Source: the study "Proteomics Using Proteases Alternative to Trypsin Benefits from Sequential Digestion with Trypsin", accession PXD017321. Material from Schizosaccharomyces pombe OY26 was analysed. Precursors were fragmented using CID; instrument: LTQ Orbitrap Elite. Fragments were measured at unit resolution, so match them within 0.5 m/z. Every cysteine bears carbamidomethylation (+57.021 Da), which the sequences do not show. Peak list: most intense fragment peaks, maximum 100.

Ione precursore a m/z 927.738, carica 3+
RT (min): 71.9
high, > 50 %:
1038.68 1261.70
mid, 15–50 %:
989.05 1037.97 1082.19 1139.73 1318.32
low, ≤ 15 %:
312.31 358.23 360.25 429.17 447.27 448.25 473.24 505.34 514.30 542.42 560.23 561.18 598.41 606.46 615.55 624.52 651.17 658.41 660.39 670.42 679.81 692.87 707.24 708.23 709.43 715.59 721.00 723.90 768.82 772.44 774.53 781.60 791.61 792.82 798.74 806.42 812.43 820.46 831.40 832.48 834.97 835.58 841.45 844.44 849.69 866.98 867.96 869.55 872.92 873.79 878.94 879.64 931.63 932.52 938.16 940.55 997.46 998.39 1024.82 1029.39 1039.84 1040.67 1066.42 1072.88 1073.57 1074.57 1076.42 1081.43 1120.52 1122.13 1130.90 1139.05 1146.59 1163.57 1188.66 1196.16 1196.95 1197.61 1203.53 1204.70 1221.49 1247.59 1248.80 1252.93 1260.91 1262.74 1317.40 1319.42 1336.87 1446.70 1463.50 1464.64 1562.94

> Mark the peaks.
y6 at 707.24, y7 +V at 806.42, y9 +RN at 1076.42, y14 at 1463.50, b8 at 812.43, b10 +GA at 940.55, b11 +G at 997.46, b13++ +SY at 624.52, b17++ at 781.60, b20++ +GSR at 931.63, b22++ +NV at 1037.97, b23++ +S at 1081.43, b24++ +D at 1139.05, b25++ +D at 1196.95, b26++ +E at 1260.91, y11-NH3 at 1203.53, b19-H2O++ at 844.44, b23-H2O++ or b23-NH3++ at 1072.88, y6 iso1 at 708.23, b11 iso1 at 998.39, y11-NH3 iso1 at 1204.70, y14 iso1 at 1464.64

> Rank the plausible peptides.
1. SIHGGSSWGAGSYAGADGSRNVSDDELE - 99%

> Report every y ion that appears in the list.
y6, y7, y9 and y14.